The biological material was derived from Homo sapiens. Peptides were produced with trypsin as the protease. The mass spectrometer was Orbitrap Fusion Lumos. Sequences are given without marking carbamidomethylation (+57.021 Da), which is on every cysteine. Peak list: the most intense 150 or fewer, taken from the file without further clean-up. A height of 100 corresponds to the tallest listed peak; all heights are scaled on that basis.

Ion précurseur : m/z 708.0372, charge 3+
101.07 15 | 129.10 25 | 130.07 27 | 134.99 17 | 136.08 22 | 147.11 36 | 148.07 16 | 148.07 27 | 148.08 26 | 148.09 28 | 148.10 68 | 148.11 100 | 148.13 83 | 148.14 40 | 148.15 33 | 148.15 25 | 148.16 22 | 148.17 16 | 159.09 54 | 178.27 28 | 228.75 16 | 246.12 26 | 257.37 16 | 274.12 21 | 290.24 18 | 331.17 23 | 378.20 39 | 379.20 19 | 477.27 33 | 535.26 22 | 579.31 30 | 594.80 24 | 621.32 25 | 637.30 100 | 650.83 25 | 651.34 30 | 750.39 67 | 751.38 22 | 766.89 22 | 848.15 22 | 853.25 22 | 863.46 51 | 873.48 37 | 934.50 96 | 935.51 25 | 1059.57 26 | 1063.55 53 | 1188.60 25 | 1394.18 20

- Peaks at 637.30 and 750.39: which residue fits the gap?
  They sit 113.09 apart, and that matches leucine or isoleucine (L/I) (residue mass 113.08).

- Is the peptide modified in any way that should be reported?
  None to report.

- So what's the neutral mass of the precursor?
  2121.090 Da, the result of (m/z minus 1.00728) times 3.

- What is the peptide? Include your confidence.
  RKVDTSVSWEALICVGSSK
Confidence: firm

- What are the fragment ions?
  147.11 [y1] | 378.20 [y4] | 477.27 [y5] | 637.30 [y6] | 750.39 [y7] | 863.46 [y8] | 934.50 [y9] | 1063.55 [y10] | 873.48 [b8] | 1059.57 [b9] | 1188.60 [b10] | 594.80 [b10 2+] | 129.10 [y1-H2O] | 621.32 [b11-H2O 2+] | 246.12 [internal SW-CO] | 274.12 [internal SW] | 159.09 [immonium W] | 379.20 [y4 isotope] | 935.51 [y9 isotope]

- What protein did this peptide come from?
  A-kinase anchor protein 12 (AKAP12, Q02952), residues 671 to 689.